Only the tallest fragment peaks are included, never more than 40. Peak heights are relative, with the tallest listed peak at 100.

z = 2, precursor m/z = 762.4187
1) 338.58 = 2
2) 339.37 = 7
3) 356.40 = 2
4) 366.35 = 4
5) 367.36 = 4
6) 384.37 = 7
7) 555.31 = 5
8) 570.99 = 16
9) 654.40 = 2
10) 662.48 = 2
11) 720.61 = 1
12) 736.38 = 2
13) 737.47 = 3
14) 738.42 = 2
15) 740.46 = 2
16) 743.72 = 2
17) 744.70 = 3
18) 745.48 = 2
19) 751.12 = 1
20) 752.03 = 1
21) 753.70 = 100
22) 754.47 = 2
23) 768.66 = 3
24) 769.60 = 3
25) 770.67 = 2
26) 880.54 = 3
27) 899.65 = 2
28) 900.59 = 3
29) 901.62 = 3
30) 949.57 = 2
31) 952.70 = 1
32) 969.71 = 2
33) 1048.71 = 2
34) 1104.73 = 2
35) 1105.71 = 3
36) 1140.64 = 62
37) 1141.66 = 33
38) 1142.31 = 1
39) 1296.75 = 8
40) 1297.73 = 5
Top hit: QVGVPYILVYMNK [0.90]
Modified residues: none | Formula: C72H114N16O18S | Calculated monoisotopic mass: 1522.8218 Da | Mass error: +0.7 ppm | Share of listed intensity explained: 77% | Cleavages seen: 5 of 12 | Measured neutral mass: 1522.823 Da | Residues whose order the peaks leave open: Q1-V2, G3-V4, P5-Y6, Y10-K13
Peaks accounted for: 366.35 [b4-H2O], 555.31 [y4], 570.99 [y9 2+], 654.40 [y5], 740.46 [b7-NH3], 753.70 [p-H2O 2+], 880.54 [y7], 1140.64 [y9], 1141.66 [y9 isotope], 1296.75 [y11], 1297.73 [y11 isotope]

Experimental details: The study covers Bathymodiolus thermophilus and Bathymodiolus azoricus. Sample details: material: gill tissue. The digestion used trypsin. Expect fragment mass errors of up to 0.5 m/z.